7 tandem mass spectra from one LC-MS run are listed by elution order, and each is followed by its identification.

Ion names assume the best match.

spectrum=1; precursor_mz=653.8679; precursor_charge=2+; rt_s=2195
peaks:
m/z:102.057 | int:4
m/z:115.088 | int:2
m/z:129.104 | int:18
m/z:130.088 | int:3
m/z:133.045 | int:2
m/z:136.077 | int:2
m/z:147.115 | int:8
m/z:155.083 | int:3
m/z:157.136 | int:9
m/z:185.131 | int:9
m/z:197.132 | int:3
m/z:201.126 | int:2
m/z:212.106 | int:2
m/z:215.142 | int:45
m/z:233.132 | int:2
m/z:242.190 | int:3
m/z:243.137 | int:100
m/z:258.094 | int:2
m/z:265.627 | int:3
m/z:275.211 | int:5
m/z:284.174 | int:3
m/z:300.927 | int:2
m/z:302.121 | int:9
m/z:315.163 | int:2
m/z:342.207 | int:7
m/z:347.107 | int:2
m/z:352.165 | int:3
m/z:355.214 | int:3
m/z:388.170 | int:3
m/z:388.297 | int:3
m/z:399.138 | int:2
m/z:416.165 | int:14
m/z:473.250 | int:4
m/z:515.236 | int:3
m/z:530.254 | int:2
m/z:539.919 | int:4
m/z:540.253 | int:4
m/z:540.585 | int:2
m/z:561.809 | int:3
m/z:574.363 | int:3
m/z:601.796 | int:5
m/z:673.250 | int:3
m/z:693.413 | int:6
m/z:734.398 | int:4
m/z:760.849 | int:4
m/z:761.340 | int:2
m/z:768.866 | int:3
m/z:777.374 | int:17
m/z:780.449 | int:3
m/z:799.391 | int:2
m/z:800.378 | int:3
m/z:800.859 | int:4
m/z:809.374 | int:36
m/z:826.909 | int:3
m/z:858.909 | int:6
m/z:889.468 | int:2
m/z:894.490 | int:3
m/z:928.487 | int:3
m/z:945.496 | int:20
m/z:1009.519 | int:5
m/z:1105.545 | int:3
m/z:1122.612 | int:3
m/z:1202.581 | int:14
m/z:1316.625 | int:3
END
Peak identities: y1 +K (147.115); y2 +H (284.174); y3 +A (355.214); y6 +PQI (693.413); y7 +S (780.449); y8 +N (894.490); y9 +D (1009.519); y10 +L (1122.612); y10++ (561.809); b2 +AL (185.131); y1-H2O (129.104); y1-NH3 (130.088); a2 (157.136)
Peptide: ALLDNSPQIAHK (probable)
Calculated mass: 1305.7041 Da
Taxon: Carnobacterium maltaromaticum
Neutral mass: 1305.721 Da
Looks chimeric with: LEVPGM(ox)NPC(cam)PNC(cam)GELKK (3+, m/z 653.65): b2 (243.137); y2 (275.211); b3 (342.207); y3 (388.297); y5 (574.363); y6 (734.398); y8 (945.496); y10 (1202.581); y11 (1316.625)

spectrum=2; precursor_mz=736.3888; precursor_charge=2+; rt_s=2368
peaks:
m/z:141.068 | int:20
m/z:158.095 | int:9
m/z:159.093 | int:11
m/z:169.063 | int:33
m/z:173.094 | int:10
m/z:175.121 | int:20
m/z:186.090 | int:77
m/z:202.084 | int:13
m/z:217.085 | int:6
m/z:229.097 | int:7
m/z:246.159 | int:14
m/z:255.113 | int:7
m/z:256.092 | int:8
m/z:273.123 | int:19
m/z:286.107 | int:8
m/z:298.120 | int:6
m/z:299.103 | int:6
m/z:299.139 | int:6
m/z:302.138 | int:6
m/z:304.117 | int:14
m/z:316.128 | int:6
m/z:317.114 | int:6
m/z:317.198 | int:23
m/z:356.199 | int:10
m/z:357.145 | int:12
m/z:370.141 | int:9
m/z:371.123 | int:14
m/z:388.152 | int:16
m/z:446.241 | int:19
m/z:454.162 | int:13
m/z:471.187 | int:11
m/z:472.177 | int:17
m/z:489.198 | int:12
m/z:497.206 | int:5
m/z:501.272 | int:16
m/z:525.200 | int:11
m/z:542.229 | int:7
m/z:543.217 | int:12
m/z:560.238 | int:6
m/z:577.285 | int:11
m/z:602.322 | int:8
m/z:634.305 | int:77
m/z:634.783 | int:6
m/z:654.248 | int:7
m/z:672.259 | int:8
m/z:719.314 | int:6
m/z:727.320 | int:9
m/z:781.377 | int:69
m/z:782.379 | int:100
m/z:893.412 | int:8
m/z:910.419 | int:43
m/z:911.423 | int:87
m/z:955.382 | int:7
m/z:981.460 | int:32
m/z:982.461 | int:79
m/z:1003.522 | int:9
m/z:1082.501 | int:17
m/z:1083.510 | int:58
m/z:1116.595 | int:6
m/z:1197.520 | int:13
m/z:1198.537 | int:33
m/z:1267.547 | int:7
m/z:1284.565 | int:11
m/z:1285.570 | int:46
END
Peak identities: y4 (501.272); y5 +T (602.322); b2 +NN (229.097); b3 +S (316.128); b3-H2O (298.120); b3-NH3 (299.103)
Peptide: NNSLENVVTPEQK (probable)
Calculated mass: 1470.7314 Da
Taxon: Carnobacterium maltaromaticum
Neutral mass: 1470.763 Da

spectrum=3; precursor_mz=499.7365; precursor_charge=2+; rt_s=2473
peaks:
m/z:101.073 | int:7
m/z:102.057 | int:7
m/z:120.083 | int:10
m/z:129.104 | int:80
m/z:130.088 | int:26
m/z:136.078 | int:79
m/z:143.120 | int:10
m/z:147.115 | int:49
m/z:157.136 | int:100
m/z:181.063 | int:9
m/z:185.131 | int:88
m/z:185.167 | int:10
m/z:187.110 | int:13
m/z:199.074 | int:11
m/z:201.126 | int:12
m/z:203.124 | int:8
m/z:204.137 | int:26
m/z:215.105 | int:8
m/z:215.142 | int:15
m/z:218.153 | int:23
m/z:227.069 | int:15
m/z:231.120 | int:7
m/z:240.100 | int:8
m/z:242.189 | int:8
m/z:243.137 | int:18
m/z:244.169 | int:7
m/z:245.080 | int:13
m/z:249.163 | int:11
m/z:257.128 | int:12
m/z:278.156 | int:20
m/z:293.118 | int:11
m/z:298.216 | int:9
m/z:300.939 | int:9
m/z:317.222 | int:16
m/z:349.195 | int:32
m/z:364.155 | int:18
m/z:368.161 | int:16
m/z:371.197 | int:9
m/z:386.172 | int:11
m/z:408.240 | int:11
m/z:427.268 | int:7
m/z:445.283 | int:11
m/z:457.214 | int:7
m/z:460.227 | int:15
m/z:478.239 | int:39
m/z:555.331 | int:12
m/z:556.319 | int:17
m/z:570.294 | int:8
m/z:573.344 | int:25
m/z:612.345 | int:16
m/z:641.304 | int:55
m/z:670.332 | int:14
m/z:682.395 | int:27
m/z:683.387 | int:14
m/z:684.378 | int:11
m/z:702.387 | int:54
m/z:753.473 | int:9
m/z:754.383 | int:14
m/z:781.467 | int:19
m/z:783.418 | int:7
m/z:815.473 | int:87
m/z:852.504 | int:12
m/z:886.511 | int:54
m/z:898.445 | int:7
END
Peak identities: y1 +K (147.115); y2 +M (278.156); y3 +A (349.195); y4 +E (478.239); y5 +Y (641.304); y6 +L (754.383); b2 +ED (245.080); y1-H2O (129.104); y1-NH3 (130.088); y4-H2O (460.227); b2-H2O (227.069); a1 (102.057); internal-YEA (364.155); imm(Y) (136.078)
Peptide: EDLYEAMK (confident)
Calculated mass: 997.4426 Da
Taxon: Carnobacterium maltaromaticum
Neutral mass: 997.458 Da
Looks chimeric with: LALEQQLKG (2+, m/z 500.30): b2 (185.131); y2 (204.137); b3 (298.216); y3 (317.222); y4 (445.283); y5 (573.344); y6 (702.387); y7 (815.473); y8 (886.511)

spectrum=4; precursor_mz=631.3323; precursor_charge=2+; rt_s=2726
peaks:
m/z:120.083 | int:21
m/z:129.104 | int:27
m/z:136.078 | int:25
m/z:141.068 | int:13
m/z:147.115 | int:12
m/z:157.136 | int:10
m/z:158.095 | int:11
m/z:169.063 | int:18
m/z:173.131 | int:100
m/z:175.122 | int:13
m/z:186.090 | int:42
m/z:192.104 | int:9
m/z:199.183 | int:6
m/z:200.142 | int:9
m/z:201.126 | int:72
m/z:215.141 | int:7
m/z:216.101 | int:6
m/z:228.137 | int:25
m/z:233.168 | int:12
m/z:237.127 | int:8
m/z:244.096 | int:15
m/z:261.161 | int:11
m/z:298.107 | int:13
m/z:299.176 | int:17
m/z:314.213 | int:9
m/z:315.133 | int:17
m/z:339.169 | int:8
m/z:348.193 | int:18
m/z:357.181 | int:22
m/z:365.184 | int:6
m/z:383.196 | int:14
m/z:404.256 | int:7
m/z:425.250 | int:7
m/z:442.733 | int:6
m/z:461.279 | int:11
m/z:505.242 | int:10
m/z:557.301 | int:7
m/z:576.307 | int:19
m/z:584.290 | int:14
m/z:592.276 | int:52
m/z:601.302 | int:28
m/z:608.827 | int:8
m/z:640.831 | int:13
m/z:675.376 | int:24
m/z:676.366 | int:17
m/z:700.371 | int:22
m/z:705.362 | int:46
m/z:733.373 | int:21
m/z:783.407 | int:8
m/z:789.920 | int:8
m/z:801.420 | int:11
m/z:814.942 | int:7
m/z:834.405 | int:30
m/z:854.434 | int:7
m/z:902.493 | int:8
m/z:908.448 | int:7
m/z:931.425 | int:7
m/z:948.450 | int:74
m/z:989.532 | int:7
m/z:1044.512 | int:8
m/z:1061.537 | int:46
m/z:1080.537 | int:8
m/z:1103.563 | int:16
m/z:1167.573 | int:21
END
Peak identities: y1 +R (175.122); y4 +NSE (505.242); y5 +S (592.276); y6 +L (705.362); y7 +E (834.405); y8 +N (948.450); y9 +I (1061.537); b2 +SI (201.126); b3 +I (314.213); b5 +NE (557.301); y1-NH3 (158.095); y8-NH3 (931.425); y9-NH3 (1044.512); b8-NH3 (854.434); a2 (173.131); internal-IN-CO (200.142); internal-NE-CO (216.101); internal-IN (228.137); internal-NE (244.096); internal-INE-H2O (339.169); internal-INE (357.181)
Peptide: SIINELSNSER (confident)
Calculated mass: 1260.6310 Da
Taxon: Carnobacterium maltaromaticum
Neutral mass: 1260.650 Da
Looks chimeric with: TRDIDVTTSNLVDISNK (3+, m/z 631.00): y1 (147.115); y2 (261.161); y3 (348.193); y4 (461.279); y5 (576.307); b5 (601.302); y6 (675.376); b6 (700.371); b7 (801.420)

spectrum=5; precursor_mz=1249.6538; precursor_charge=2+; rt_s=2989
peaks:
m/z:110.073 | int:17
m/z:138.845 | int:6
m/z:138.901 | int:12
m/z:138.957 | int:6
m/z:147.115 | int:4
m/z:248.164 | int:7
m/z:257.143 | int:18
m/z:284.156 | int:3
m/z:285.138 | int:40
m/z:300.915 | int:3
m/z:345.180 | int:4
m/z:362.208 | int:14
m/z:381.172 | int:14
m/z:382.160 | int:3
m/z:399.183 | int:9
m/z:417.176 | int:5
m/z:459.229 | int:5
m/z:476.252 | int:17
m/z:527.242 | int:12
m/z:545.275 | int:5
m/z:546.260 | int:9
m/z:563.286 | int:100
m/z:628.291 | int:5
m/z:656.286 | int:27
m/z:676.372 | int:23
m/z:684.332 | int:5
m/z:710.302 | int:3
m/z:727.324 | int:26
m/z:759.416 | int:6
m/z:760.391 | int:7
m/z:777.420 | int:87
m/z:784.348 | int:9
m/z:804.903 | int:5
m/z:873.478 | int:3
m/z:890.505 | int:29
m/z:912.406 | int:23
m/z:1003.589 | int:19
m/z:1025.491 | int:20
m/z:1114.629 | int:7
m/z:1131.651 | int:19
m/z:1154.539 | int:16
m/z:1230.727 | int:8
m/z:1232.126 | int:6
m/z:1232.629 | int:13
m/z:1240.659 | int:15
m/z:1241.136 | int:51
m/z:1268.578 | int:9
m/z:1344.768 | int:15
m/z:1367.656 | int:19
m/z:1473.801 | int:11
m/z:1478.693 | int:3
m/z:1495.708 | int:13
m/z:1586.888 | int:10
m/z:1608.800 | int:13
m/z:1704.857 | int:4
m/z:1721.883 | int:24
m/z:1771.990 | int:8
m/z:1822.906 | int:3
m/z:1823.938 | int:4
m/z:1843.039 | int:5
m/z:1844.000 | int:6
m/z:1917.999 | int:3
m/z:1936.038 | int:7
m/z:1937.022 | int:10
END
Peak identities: y1 +K (147.115); y2 +T (248.164); y3 +N (362.208); y4 +N (476.252); y5 +S (563.286); y6 +I (676.372); y7 +T (777.420); y8 +I (890.505); y9 +L (1003.589); y10 +Q (1131.651); y11 +V (1230.727); y12 +N (1344.768); y13 +E (1473.801); y14 +L (1586.888); y16 +GQ (1771.990); b2 +HF (285.138); b3 +N (399.183); b4 +Q (527.242); b5 +E (656.286); b6 +A (727.324); b7 +G (784.348); b8 +Q (912.406); b9 +L (1025.491); b10 +E (1154.539); b11 +N (1268.578); b12 +V (1367.656); b12++ (684.332); b13 +Q (1495.708); b14 +L (1608.800); b14++ (804.903); b15 +I (1721.883); y3-NH3 (345.180); y4-NH3 (459.229); y5-H2O (545.275); y5-NH3 (546.260); y7-H2O (759.416); y7-NH3 (760.391); y8-NH3 (873.478); y10-NH3 (1114.629); b3-H2O (381.172); b3-NH3 (382.160); b6-NH3 (710.302); b13-NH3 (1478.693); b15-NH3 (1704.857); b17-H2O (1917.999); a2 (257.143); a5 (628.291); p-NH3++ (1241.136); internal-SNNT (417.176); imm(H) (110.073)
Peptide: HFNQEAGQLENVQLITISNNTK (confident)
Calculated mass: 2497.2561 Da
Taxon: Carnobacterium maltaromaticum
Neutral mass: 2497.293 Da

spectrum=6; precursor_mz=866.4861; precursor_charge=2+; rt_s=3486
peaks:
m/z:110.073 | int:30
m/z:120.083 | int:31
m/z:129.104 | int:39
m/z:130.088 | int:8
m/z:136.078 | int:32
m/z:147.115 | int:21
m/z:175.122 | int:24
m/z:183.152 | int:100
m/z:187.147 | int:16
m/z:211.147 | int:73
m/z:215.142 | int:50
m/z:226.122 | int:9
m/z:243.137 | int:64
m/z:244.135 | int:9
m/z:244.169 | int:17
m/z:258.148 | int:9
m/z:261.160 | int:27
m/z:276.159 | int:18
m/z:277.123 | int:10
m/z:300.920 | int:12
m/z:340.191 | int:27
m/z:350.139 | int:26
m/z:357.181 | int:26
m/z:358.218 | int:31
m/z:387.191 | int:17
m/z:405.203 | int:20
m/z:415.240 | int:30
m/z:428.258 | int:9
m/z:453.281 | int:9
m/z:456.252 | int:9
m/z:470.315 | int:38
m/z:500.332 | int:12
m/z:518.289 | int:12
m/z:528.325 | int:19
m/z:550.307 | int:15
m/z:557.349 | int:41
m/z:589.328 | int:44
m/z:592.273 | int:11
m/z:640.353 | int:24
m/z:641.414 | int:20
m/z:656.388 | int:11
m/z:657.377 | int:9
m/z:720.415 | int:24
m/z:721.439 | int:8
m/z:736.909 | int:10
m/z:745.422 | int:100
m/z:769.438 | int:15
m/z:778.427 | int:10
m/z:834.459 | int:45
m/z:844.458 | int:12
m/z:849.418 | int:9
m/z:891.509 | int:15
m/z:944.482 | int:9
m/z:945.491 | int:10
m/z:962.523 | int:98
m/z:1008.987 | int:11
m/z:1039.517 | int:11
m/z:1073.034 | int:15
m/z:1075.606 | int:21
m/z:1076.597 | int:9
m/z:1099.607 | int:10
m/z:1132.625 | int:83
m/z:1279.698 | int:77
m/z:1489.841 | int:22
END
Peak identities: y1 +R (175.122); y4 +PVV (470.315); y5 +S (557.349); y6 +Y (720.415); y7 +N (834.459); y8 +Q (962.523); y9 +I (1075.606); y10 +G (1132.625); y11 +F (1279.698); y11++ (640.353); y13 +PI (1489.841); y13++ (745.422); b2 +LE (243.137); b3 +P (340.191); b4 +I (453.281); b6 +FG (657.377); y8-NH3 (945.491); y13-NH3++ (736.909); a2 (215.142); internal-PI-CO (183.152); internal-PI (211.147); internal-PIF (358.218); internal-PIFG (415.240); internal-PIFGI (528.325); internal-PIFGIQ (656.388); imm(F) (120.083); imm(Y) (136.078)
Peptide: LEPIFGIQNYSPVVR (confident)
Calculated mass: 1730.9356 Da
Taxon: Carnobacterium maltaromaticum
Neutral mass: 1730.958 Da

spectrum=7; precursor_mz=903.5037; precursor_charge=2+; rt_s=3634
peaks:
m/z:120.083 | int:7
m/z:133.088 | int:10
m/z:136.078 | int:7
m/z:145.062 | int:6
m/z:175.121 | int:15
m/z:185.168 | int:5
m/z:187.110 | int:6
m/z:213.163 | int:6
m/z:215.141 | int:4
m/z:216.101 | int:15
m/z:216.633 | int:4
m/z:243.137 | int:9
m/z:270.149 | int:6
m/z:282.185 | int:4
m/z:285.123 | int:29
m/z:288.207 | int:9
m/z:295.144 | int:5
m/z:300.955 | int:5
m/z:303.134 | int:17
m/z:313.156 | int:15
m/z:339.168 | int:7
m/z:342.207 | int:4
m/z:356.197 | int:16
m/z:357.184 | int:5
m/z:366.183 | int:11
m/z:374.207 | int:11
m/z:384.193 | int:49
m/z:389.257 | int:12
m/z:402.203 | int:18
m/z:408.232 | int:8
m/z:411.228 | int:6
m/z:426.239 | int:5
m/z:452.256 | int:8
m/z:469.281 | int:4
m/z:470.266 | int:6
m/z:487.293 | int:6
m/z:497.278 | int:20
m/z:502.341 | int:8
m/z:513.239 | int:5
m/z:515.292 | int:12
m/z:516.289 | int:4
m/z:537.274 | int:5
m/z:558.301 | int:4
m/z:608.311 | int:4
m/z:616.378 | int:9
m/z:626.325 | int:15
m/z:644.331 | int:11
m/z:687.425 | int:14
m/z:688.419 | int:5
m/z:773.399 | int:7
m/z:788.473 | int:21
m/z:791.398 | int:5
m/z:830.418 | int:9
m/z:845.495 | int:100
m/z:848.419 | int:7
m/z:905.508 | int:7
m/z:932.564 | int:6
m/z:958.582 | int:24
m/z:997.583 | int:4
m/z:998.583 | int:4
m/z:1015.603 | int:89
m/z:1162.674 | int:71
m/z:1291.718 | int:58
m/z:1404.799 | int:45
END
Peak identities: y1 +R (175.121); y2 +L (288.207); y3 +T (389.257); y4 +L (502.341); y6 +AN (687.425); y7 +T (788.473); y8 +G (845.495); y9 +I (958.582); y10 +G (1015.603); y11 +F (1162.674); y12 +E (1291.718); y13 +L (1404.799); b2 +SG (145.062); b3 +A (216.101); b4 +S (303.134); b5 +V (402.203); b6 +L (515.292); b7 +E (644.331); b8 +F (791.398); b9 +G (848.419); y10-H2O (997.583); y10-NH3 (998.583); b4-H2O (285.123); b5-H2O (384.193); b6-H2O (497.278); b7-H2O (626.325); b8-H2O (773.399); b9-H2O (830.418); a5 (374.207); a6 (487.293); internal-VL-CO (185.168); internal-SV (187.110); internal-VL (213.163); internal-LT (215.141); internal-LE (243.137); internal-VLE (342.207); imm(F) (120.083)
Peptide: SGASVLEFGIGTANLTLR (confident)
Calculated mass: 1804.9683 Da
Taxon: Carnobacterium maltaromaticum
Neutral mass: 1804.993 Da

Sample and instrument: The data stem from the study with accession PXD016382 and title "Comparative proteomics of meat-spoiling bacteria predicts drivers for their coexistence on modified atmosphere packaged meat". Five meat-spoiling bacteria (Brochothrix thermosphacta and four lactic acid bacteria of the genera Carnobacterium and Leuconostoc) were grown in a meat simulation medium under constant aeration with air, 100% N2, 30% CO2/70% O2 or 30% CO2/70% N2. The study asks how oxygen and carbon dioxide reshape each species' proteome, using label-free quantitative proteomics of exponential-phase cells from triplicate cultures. Experimental condition: material: bacterial cells; medium: meat simulation medium; time: exponential growth phase. The peptides come from proteins digested with trypsin. Spectra were acquired by HCD fragmentation; the instrument was Q Exactive HF-X.